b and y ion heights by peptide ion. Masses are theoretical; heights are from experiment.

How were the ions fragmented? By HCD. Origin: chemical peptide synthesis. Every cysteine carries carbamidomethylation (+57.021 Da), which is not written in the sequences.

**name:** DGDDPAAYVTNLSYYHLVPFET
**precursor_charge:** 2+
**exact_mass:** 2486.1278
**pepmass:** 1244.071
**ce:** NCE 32
|ProductMz|Height|assignment|
|-----|-----|-----|
|173.056|4|b2|
|249.108|6|y2|
|288.083|13|b3|
|396.177|8|y3|
|403.110|26|b4|
|493.229|100|y4|
|500.162|11|b5|
|571.199|27|b6|
|592.298|8|y5|
|642.237|60|b7|
|805.300|37|b8|
|842.441|9|y7|
|904.368|15|b9|
|1005.504|5|y8|
|1043.020|1|y18 2+|
|1168.567|3|y9|
|1232.543|3|b12|
|1255.599|8|y10|
|1368.683|1|y11|
|1482.726|1|y12|
|1583.774|2|y13|

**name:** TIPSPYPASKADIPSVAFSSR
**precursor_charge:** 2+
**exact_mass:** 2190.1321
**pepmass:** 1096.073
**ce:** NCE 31
|ProductMz|Height|assignment|
|-----|-----|-----|
|175.119|7|y1|
|215.139|10|b2|
|496.251|4|y4|
|567.289|9|y5|
|753.389|3|y7|
|766.907|45|y15 2+|
|848.439|7|y16 2+|
|850.442|44|y8|
|896.965|42|y17 2+|
|940.481|9|y18 2+|
|963.526|34|y9|
|989.007|100|y19 2+|
|1078.553|16|y10|
|1149.590|27|y11|
|1228.621|3|b12|
|1277.685|9|y12|
|1364.717|10|y13|
|1435.754|4|y14|
|1532.807|47|y15|
|1695.895|5|b17|
|1792.923|6|y17|

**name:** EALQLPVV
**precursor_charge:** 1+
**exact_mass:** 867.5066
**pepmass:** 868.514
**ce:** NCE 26
|ProductMz|Height|assignment|
|-----|-----|-----|
|201.087|5|b2|
|217.155|1|y2|
|314.171|16|b3|
|314.207|55|y3|
|427.292|28|y4|
|442.230|75|b4|
|555.314|100|b5|
|652.366|5|b6|
|668.434|2|y6|
|751.435|8|b7|

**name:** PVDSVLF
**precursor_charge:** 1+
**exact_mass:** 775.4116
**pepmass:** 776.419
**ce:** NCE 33
|ProductMz|Height|assignment|
|-----|-----|-----|
|197.128|31|b2|
|279.170|6|y2|
|312.155|100|b3|
|399.187|75|b4|
|498.256|33|b5|
|611.340|14|b6|

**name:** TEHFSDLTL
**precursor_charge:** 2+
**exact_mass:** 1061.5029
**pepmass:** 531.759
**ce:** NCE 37
|ProductMz|Height|assignment|
|-----|-----|-----|
|132.102|77|y1|
|231.098|2|b2|
|233.150|50|y2|
|359.146|4|b6 2+|
|368.156|89|b3|
|515.225|28|b4|
|602.257|11|b5|
|717.284|100|b6|
|830.368|19|b7|
|931.416|2|b8|

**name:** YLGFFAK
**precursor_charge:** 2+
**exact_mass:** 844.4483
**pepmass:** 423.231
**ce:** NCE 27
|ProductMz|Height|assignment|
|-----|-----|-----|
|147.113|6|y1|
|218.150|14|y2|
|277.155|12|b2|
|341.700|2|y6 2+|
|365.218|14|y3|
|512.287|4|y4|
|569.308|100|y5|
|682.392|37|y6|
|699.350|2|b6|

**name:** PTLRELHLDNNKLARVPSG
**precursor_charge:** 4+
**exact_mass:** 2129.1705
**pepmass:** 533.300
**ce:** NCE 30
|ProductMz|Height|assignment|
|-----|-----|-----|
|199.108|5|b2|
|260.124|16|y3|
|299.171|5|b5 2+|
|350.211|11|y7 2+|
|424.243|32|b7 2+|
|480.785|5|b8 2+|
|511.955|16|y14 3+|
|515.294|21|y5|
|515.623|26|b13 3+|
|528.301|16|y10 2+|
|538.298|21|b9 2+|
|539.302|11|b14 3+|
|585.815|11|y11 2+|
|586.331|100|y6|
|591.336|11|b15 3+|
|595.320|21|b10 2+|
|597.336|21|b5|
|624.359|16|b16 3+|
|642.357|32|y12 2+|
|644.697|21|y17 3+|
|652.341|26|b11 2+|
|678.380|47|y18 3+|
|699.415|74|y7|
|710.420|16|b6|
|716.389|32|b12 2+|